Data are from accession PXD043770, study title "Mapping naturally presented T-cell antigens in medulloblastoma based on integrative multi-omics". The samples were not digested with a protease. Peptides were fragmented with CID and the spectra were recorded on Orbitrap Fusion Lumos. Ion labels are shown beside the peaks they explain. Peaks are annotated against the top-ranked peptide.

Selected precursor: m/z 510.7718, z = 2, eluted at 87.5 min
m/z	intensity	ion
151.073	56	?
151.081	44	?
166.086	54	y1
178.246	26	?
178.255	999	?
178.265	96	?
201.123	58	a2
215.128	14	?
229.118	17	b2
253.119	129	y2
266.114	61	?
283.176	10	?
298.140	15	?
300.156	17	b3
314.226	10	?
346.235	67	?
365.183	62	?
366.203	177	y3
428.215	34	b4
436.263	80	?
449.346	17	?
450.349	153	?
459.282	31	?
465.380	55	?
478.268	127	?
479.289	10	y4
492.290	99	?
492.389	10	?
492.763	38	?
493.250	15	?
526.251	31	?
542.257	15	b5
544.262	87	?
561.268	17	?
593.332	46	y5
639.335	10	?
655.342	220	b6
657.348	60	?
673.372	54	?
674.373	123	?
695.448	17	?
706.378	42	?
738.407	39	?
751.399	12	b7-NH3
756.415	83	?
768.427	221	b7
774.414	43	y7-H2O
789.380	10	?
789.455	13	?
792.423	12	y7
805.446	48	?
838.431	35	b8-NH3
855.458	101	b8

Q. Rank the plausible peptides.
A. DIAQNILSF
P(correct): 0.99
Other possibilities: n/a